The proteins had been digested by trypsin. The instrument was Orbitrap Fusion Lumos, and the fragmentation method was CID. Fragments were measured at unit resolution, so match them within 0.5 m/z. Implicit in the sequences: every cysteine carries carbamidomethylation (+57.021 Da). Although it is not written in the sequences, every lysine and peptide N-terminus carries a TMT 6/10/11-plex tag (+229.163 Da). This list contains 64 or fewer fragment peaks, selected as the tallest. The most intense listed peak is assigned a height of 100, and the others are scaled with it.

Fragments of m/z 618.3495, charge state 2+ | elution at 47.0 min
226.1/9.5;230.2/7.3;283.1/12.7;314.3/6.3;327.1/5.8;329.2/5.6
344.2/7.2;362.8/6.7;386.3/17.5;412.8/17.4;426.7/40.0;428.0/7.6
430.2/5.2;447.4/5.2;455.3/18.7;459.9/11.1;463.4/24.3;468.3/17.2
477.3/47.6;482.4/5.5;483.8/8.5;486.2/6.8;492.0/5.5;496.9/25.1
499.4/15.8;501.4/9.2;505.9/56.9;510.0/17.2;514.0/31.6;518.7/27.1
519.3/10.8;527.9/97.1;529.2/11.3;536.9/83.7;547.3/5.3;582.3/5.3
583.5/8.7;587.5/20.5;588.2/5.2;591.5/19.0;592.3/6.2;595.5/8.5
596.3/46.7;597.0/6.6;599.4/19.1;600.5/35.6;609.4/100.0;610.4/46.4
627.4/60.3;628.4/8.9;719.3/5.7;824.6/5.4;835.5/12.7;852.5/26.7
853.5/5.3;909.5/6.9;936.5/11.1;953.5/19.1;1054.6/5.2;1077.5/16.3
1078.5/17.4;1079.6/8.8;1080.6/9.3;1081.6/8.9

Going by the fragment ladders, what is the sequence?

Precursor record: m/z 618.3495 | charge 2+ | neutral mass 1234.684 Da.

b ions, from the N-terminus, starting at a proton (1.007):
b1 386.3: +385.3 = R with the terminal +229.16
b2 499.4: +113.1 = L/I
b3 627.4: +128.0 = Q
b5 852.5: +225.1 = a gap (could be P + Q, in either order)
b6 953.5: +101.0 = T
b7 1054.6: +101.1 = T
Mass difference, last b ion to MH+ minus H2O: 163.1 = Y

From these steps alone: RLQ[225.1 Da]TTY. Each L may be isoleucine.

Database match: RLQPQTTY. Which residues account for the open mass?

The gap of 225.1 is PQ, calculated 225.111.
Whole peptide: calculated 1234.687 Da, measured 1234.684.

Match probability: 99%
Marked peaks:
283.1: y2
386.3: b1
499.4: b2
627.4: b3
362.8: b4²⁺
852.5: b5
426.7: b5²⁺
953.5: b6
477.3: b6²⁺
1054.6: b7
527.9: b7²⁺
719.3: y6-H2O
482.4: b2-NH3
835.5: b5-NH3
936.5: b6-NH3
599.4: a3
824.6: a5
628.4: b3+i
853.5: b5+i